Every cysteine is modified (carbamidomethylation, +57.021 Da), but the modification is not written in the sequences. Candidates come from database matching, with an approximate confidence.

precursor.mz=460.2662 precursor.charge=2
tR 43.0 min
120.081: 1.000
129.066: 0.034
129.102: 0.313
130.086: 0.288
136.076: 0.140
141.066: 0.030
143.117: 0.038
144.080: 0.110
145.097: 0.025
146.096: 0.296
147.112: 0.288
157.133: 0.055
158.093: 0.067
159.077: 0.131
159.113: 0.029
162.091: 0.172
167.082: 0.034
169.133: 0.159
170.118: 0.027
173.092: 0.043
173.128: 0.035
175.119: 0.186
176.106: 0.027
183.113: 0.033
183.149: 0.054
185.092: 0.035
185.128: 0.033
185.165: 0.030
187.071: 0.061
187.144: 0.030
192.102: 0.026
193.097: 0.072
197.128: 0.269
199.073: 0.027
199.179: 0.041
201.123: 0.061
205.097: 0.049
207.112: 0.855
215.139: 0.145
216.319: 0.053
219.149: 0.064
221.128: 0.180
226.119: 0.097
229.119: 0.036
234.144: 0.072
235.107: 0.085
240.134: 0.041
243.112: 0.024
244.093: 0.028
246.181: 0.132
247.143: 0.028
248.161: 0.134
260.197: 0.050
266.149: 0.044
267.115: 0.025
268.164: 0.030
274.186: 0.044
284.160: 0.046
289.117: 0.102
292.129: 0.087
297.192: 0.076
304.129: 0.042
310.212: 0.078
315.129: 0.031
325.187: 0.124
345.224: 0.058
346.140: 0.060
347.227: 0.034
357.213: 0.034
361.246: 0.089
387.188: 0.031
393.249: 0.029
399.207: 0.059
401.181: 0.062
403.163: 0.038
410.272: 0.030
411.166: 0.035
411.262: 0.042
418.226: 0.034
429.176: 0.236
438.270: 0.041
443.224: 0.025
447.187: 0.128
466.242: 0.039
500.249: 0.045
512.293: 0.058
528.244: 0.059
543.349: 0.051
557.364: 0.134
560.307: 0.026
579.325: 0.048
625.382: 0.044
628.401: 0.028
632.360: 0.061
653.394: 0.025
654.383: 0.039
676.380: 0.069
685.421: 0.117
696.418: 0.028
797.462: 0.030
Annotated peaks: 147.112 is y1 +K; 248.161 is y2 +T; 361.246 is y3 +I; 557.364 is y5 +PV; 628.401 is y6 +A; 685.421 is y7 +G; 235.107 is b2 +SF; 292.129 is b3 +G; 129.102 is y1-H2O; 130.086 is y1-NH3; 207.112 is a2; 226.119 is GAP internal; 268.164 is APV internal; 310.212 is PVI internal; 325.187 is GAPV internal; 411.262 is PVIT internal; 120.081 is F immonium
Sequences that fit:
1) SFGAPVITK	99%
Modified residues: none
Monoisotopic mass: 918.5175 Da
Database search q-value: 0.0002
Species: Proteus mirabilis
Measured neutral mass: 918.518 Da

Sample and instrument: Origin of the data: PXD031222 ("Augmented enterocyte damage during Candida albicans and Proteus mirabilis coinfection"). Organisms in this study: Candida albicans and Proteus mirabilis HI4320. Experimental condition: strain: HI4320; medium: KBM cell culture medium; treatment: none (unconditioned medium); time: 5 h. The digest was prepared with trypsin. Spectra from Q Exactive HF.